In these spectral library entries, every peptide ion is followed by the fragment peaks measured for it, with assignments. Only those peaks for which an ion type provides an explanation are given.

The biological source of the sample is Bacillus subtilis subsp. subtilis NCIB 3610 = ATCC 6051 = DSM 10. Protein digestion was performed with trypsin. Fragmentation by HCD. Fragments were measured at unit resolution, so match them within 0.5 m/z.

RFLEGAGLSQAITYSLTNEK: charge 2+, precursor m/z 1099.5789
	pic 276.19 / 29 (y2 or a2)
	pic 390.24 / 100 (y3)
	pic 391.28 / 23 (y3 13C)
	pic 417.19 / 17 (b3)
	pic 491.18 / 98 (y4)
	pic 492.21 / 33 (y4 13C)
	pic 546.24 / 44 (b4)
	pic 565.81 / 23 (b11^2)
	pic 604.33 / 41 (y5)
	pic 605.38 / 16 (y5 13C)
	pic 673.09 / 33 (b13^2)
	pic 691.20 / 46 (y6)
	pic 692.23 / 22 (y6 13C)
	pic 731.24 / 18 (b7)
	pic 854.22 / 28 (y7)
	pic 955.34 / 38 (y8)
	pic 956.36 / 24 (y8 13C)
	pic 1090.94 / 43 (prec-H2O^2)
	pic 1130.53 / 24 (b11)
Conf.: very strong

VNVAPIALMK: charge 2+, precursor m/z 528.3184
	pic 214.10 / 100 (b2)
	pic 278.19 / 8 (y2)
	pic 285.14 / 12 (a3)
	pic 296.16 / 6 (b3-NH3)
	pic 313.15 / 33 (b3)
	pic 336.86 / 12 (y6^2)
	pic 367.19 / 10 (b4-NH3)
	pic 372.21 / 7 (y7^2)
	pic 384.20 / 5 (b4)
	pic 391.24 / 8 (y3)
	pic 462.20 / 16 (y4)
	pic 672.32 / 97 (y6)
	pic 673.48 / 21 (y6 13C)
	pic 743.35 / 64 (y7)
	pic 744.40 / 18 (y7 13C)
	pic 842.40 / 38 (y8)
	pic 843.47 / 12 (y8 13C)
	pic 956.52 / 13 (y9)
	pic 957.49 / 5 (y9 13C)
Conf.: very strong

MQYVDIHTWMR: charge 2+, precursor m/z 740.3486
	pic 243.15 / 31 (b2-NH3)
	pic 260.14 / 100 (b2)
	pic 306.15 / 9 (y2)
	pic 365.72 / 14 (y5^2)
	pic 422.96 / 38 (b3)
	pic 424.05 / 8 (b3 13C)
	pic 479.68 / 9 (y7^2)
	pic 492.23 / 22 (y3)
	pic 529.35 / 11 (y8^2)
	pic 593.17 / 35 (y4)
	pic 594.19 / 8 (y4 13C)
	pic 610.66 / 9 (y9^2)
	pic 637.23 / 9 (b5)
	pic 712.22 / 10 (y5-H2O)
	pic 713.32 / 12 (y5-NH3)
	pic 730.23 / 51 (y5)
	pic 843.52 / 69 (y6)
	pic 958.37 / 67 (y7)
	pic 959.42 / 21 (y7 13C)
	pic 1057.42 / 47 (y8)
	pic 1058.47 / 16 (y8 13C)
Conf.: very strong